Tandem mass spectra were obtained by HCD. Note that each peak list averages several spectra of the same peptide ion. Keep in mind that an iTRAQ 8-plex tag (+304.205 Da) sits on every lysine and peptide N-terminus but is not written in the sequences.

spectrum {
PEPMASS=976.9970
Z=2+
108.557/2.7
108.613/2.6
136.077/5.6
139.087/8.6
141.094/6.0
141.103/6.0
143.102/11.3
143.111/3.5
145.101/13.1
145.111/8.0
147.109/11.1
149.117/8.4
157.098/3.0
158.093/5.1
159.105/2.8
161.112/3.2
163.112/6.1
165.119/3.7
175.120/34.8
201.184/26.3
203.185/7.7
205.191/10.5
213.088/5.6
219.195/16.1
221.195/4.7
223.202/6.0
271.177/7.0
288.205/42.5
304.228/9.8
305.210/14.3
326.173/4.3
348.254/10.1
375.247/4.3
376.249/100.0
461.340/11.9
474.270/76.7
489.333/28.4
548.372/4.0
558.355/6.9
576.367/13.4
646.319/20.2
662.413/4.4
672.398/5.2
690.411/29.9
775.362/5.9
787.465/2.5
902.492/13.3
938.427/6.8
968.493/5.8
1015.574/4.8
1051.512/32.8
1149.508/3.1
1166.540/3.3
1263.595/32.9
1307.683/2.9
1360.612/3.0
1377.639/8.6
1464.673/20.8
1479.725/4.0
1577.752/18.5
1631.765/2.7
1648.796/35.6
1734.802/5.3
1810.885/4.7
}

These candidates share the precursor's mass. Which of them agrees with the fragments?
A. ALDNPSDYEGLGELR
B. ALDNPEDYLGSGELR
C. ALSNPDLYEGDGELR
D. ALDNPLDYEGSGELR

Candidate C, ALSNPDLYEGDGELR. Matched b and y ions per candidate: 10 for A, 8 for B, 21 for C and 8 for D.

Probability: 99%
Identified fragments:
ion	m/z
y1	175.120
y2	288.205
y4	474.270
y6	646.319
y7	775.362
y8	938.427
y9	1051.512
y10	1166.540
y11	1263.595
y12	1377.639
y13	1464.673
y14	1577.752
b1	376.249
b2	489.333
b3	576.367
b4	690.411
b5	787.465
b6	902.492
b7	1015.574
b9	1307.683
b11	1479.725
y1-NH3	158.093
y2-NH3	271.177
y10-NH3	1149.508
y12-NH3	1360.612
b3-H2O	558.355
b4-H2O	672.398
a1	348.254
a2	461.340
a3	548.372
a4	662.413
precursor-NH3²⁺	968.493
PD internal	213.088
PDL internal	326.173
Imm-Y	136.077
whole tag	305.210